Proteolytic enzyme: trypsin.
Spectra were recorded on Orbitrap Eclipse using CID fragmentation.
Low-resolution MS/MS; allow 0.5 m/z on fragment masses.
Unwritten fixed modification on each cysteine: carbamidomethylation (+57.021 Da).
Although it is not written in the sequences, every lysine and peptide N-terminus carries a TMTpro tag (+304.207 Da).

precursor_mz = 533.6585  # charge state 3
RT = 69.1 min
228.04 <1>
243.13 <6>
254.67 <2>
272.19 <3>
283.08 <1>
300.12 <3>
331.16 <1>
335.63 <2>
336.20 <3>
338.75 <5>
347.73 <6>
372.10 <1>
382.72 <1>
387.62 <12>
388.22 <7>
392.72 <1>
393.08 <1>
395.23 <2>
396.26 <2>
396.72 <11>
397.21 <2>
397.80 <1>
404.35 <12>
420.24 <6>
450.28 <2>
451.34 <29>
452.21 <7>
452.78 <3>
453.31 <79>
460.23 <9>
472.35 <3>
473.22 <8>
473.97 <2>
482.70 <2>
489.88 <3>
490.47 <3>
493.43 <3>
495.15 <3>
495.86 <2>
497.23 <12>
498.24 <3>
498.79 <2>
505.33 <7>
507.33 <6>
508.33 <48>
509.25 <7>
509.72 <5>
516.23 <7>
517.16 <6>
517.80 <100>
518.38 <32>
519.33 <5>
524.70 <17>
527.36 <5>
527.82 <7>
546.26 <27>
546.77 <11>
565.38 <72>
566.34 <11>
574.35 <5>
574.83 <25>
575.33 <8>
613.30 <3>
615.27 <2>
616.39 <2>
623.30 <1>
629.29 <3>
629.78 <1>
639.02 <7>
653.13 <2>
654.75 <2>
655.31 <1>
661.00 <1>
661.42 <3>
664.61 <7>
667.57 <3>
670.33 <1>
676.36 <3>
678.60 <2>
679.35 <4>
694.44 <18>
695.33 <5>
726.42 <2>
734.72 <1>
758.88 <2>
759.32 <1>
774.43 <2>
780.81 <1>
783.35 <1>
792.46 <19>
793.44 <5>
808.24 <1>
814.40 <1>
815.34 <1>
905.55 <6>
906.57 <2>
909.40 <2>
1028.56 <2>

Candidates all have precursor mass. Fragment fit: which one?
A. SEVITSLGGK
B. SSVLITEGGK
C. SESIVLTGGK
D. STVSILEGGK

Candidate D: STVSILEGGK.

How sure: firm
Assigned peaks: 396.72 [b5++], 404.35 [y5++], 451.34 [y1+], 452.21 [y1+ isotope], 453.31 [b6++], 493.43 [b2+], 508.33 [y2+], 509.25 [y2+ isotope], 517.80 [b7++], 546.26 [b8++], 565.38 [y3+], 566.34 [y3+ isotope], 574.35 [b3-H2O+], 574.83 [b9++], 661.42 [b4-H2O+], 676.36 [y4-H2O+], 679.35 [b4+], 694.44 [y4+], 695.33 [y4+ isotope], 792.46 [b5+], 793.44 [b5+ isotope], 905.55 [b6+], 906.57 [b6+ isotope]